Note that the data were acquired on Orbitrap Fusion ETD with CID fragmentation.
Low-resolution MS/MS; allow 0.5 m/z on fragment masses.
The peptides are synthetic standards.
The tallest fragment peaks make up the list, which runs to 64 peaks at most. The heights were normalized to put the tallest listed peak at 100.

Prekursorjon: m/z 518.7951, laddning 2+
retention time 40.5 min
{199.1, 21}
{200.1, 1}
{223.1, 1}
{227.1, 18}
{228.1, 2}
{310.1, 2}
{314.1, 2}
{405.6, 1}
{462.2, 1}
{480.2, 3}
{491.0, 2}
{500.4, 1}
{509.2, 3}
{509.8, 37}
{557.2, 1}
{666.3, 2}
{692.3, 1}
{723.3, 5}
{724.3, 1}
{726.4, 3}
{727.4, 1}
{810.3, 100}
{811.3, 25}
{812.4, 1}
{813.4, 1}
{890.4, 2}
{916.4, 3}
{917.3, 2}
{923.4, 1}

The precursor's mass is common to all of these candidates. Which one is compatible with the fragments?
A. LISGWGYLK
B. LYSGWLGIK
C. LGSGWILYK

Select A (LISGWGYLK).

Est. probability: 0.98
Marked peaks: y(4) at 480.2, y(5) at 666.3, y(6) at 723.3, y(7) at 810.3, b(2) at 227.1, b(3) at 314.1, b(8) at 890.4, a(2) at 199.1, prec-H2O^2 at 509.8, y(6) isotope at 724.3, y(7) isotope at 811.3